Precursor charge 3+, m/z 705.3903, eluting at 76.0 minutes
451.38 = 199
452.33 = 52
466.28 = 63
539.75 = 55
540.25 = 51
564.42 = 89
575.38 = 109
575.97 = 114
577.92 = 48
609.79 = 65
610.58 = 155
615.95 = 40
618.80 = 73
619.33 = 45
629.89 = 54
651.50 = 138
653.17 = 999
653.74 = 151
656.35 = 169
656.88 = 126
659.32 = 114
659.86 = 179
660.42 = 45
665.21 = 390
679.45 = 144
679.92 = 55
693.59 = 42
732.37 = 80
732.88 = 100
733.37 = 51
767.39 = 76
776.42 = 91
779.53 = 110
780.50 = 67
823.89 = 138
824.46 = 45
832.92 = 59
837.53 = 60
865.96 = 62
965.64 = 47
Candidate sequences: {"[+304.2071]-DC[+57.0215]THLFASVQSLK[+304.2071]": 0.99}
PTMs: a TMTpro tag on the N-terminus, carbamidomethylation on C2 and a TMTpro tag on K13; Molecular formula: C81[13C]14H154N20[15N]4O27S; Precursor mass error: +0.2 ppm; Share of listed intensity explained: 46%; Bonds covered: 8 of 12; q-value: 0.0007; Species: Streptomyces formicae; Precursor neutral mass: 2113.149 Da
Matched peaks: y1 (451.38) | y1 isotope (452.33) | b5²⁺ (466.28) | b6²⁺ (539.75) | y2 (564.42) | b7²⁺ (575.38) | b8²⁺ (618.80) | y3 (651.50) | a3 (653.17) | b9-H2O²⁺ (659.32) | b10²⁺ (732.37) | y4 (779.53) | y4 isotope (780.50) | y6 (965.64)

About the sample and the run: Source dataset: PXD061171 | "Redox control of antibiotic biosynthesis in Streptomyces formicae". The specimen is from Streptomyces formicae. Experimental condition: material: whole-cell biomass; medium: SFM agar; time: 5 days growth. Enzymatic digestion was performed using trypsin. Which instrument and fragmentation? Orbitrap Eclipse and CID. Fragment tolerance: 0.5 m/z.